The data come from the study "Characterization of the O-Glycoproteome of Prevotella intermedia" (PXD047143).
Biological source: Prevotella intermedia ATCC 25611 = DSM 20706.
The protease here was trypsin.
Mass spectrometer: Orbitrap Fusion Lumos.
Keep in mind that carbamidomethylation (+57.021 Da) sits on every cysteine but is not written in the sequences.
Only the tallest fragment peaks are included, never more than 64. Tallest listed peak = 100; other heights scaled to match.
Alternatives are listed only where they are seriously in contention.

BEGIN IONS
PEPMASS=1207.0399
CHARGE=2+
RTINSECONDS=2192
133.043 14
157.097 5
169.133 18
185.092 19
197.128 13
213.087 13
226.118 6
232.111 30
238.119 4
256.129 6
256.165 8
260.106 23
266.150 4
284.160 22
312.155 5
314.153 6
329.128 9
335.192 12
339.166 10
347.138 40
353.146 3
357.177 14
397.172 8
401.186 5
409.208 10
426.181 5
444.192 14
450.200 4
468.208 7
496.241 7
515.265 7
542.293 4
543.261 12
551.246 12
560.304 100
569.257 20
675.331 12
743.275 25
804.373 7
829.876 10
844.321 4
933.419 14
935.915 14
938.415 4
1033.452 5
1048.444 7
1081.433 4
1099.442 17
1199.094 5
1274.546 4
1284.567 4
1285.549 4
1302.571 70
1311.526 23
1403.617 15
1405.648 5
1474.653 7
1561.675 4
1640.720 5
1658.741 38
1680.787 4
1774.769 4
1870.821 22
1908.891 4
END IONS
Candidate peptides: no reliable match